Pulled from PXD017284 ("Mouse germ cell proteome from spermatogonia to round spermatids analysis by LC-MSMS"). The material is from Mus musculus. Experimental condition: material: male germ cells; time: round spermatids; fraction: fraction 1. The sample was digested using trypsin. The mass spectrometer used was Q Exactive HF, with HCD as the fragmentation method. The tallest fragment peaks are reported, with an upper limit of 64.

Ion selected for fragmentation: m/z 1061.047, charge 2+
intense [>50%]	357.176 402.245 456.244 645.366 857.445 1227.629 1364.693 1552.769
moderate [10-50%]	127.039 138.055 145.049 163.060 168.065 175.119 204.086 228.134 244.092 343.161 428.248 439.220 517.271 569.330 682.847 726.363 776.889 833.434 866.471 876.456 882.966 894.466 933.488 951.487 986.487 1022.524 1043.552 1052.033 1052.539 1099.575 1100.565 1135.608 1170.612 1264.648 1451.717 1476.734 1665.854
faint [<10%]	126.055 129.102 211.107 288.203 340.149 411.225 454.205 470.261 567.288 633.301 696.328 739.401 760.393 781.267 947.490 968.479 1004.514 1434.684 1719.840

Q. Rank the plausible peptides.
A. LNEVITSHGAIEPDKDNIR
Probability: 99%

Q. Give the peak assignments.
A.
175.119 y1
211.107 b2-NH3
228.134 b2
244.092 internal NE
288.203 y2
340.149 b3-NH3
343.161 internal NEV
357.176 b3
402.245 y3
411.225 internal AIEP
428.248 a4
439.220 b4-NH3
456.244 b4
517.271 y4
569.330 b5
645.366 y5
682.847 y12^2
726.363 y13^2
739.401 b7-H2O
760.393 y6
776.889 y14^2
833.434 y15^2
857.445 y7
866.471 a8
876.456 b8-H2O
882.966 y16^2
894.466 b8
947.490 y17^2
951.487 b9
968.479 y8-H2O
986.487 y8
1004.514 y18^2
1022.524 b10
1052.539 p-NH3^2
1099.575 y9
1135.608 b11
1170.612 y10
1227.629 y11
1264.648 b12
1364.693 y12
1434.684 y13-NH3
1451.717 y13
1476.734 b14
1552.769 y14
1665.854 y15
1719.840 b16

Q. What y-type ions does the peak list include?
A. y1, y2, y3, y4, y5, y6, y7, y8, y9, y10, y11, y12, y13, y14, y15, y16, y17 and y18.

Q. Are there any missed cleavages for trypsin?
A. The chain stayed uncut after K15, which makes 1.